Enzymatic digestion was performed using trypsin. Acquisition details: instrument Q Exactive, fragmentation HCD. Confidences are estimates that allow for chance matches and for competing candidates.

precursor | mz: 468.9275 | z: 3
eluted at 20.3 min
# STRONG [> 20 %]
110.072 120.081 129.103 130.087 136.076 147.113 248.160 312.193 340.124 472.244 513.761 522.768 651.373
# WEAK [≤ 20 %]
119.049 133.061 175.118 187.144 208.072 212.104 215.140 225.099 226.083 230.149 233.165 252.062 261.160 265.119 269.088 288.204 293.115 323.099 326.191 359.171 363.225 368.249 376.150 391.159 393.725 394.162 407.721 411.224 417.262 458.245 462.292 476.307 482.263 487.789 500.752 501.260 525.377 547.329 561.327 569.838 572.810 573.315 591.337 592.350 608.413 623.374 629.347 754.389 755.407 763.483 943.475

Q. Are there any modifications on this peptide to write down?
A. No modifications to list.

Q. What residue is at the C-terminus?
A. K = lysine.

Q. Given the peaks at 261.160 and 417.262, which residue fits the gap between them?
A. For a gap of 156.102, the match is arginine (R), with residue mass 156.101.

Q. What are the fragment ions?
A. {"147.113": "y1", "248.160": "y2", "462.292": "y4", "591.337": "y5", "572.810": "y9++", "629.347": "y10++", "261.160": "b2", "417.262": "b3", "651.373": "b5", "326.191": "b5++", "407.721": "b6++", "943.475": "b7", "472.244": "b7++", "522.768": "b8++", "129.103": "y1-H2O", "130.087": "y1-NH3", "230.149": "y2-H2O", "513.761": "b8-H2O++", "233.165": "a2", "623.374": "a5", "187.144": "TL-CO internal", "215.140": "TL internal", "265.119": "YE-CO internal", "293.115": "YE internal", "376.150": "YET-H2O internal", "394.162": "YET internal", "110.072": "imm. H", "120.081": "imm. F", "136.076": "imm. Y"}

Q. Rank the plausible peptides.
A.
1) FLRPHYETLTK	confident

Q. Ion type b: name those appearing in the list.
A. b2, b3, b5, b6, b7 and b8.

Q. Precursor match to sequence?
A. Calc. m/z 468.9260, error +3.2 ppm.